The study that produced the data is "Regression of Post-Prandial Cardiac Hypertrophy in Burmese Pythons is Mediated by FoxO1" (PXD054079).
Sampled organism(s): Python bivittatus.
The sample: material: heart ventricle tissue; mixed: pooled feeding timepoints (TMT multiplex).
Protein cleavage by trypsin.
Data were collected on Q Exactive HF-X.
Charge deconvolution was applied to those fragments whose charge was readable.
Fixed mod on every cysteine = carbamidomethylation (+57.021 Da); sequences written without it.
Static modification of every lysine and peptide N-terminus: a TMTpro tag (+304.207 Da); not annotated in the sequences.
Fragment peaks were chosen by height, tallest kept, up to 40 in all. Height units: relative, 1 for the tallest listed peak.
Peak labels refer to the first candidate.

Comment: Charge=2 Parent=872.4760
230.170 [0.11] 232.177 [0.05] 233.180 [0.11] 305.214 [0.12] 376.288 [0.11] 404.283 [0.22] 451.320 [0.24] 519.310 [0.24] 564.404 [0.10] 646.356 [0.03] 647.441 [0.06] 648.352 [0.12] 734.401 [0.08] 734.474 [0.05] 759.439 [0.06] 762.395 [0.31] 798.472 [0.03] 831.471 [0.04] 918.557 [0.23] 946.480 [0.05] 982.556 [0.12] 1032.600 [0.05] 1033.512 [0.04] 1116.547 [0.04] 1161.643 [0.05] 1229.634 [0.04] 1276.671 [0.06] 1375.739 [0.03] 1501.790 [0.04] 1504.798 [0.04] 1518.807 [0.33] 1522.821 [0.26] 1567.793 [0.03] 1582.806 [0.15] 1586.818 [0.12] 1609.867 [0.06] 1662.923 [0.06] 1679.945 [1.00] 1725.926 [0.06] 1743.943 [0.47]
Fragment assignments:
- y(1), 451.320
- y(2), 564.404
- y(4), 798.472
- y(6), 982.556
- b(1), 404.283
- b(2), 519.310
- b(3), 648.352
- b(4), 762.395
- b(6), 946.480
- b(7), 1033.512
- y(3)-CH4SO, 647.441
- y(4)-CH4SO, 734.474
- y(6)-CH4SO, 918.557
- y(7)-CH4SO, 1032.600
- y(8)-CH4SO, 1161.643
- y(9)-CH4SO, 1276.671
- b(8)-CH4SO, 1116.547
- b(9)-CH4SO, 1229.634
- a(1), 376.288
- a(4), 734.401
- prec, 1743.943
- tag ion, 305.214
Leading candidate: VDENPSSM(ox)LK, probability 0.99
PTMs: oxidation on M8
Molecular formula: C62[13C]14H128N14[15N]4O25S
Calculated mass: 1742.9370 Da
Source protein: Transmembrane protein 182 (TMEM182, A0A9F2KTR8)
Protein positions: 68-77
Protein's organism: Python bivittatus
Stretches of unproven order: P5-S6